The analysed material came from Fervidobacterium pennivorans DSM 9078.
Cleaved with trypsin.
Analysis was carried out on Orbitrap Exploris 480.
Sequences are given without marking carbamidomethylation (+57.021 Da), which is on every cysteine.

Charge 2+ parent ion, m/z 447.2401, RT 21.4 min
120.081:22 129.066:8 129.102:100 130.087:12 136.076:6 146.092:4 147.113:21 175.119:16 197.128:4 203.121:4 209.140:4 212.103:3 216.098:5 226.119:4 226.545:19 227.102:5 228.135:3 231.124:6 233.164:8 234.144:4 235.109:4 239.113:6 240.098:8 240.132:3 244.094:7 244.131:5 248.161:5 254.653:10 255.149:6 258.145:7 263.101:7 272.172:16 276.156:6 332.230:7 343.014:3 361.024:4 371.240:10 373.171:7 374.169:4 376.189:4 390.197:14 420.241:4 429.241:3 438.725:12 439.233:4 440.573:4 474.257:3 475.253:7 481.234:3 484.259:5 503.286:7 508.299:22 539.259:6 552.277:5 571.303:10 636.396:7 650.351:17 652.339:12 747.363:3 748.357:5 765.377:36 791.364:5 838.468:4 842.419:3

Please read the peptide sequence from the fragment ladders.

The 2+ precursor at m/z 447.2401 corresponds to a neutral mass of 892.466 Da.

Reading the y ions from the C-terminus, with water plus a proton (19.018) as the start:
y1 147.113: +128.095 = K
y2 276.156: +129.043 = E
y3 390.197: +114.041 = N
y4 503.286: +113.089 = L/I
y5 650.351: +147.065 = F
y6 765.377: +115.026 = D
Gap from the last y ion to MH+: 128.10 = K

Starting from a proton (1.007), the b series reads from the N-terminus:
b2 244.131: +243.124 = a gap that may be D + K, or R + S (this step gives no order)
b? 747.363: +503.232 = a gap, left open
MH+ minus water minus the last b ion: 128.10 = K

Matched to KDFLNEK, 892.465 Da calc. The ladders do not distinguish L from I.

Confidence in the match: confident, 99%
Matched peaks: 120.081 -> F immonium, 129.102 -> y1-H2O, 130.087 -> y1-NH3, 147.113 -> y1, 226.119 -> b2-H2O, 227.102 -> b2-NH3, 244.131 -> b2, 258.145 -> y2-H2O, 276.156 -> y2, 373.171 -> y3-NH3, 374.169 -> b3-NH3, 376.189 -> int DFL, 390.197 -> y3, 438.725 -> precursor-NH3 2+, 503.286 -> y4, 650.351 -> y5, 747.363 -> b6, 748.357 -> y6-NH3, 765.377 -> y6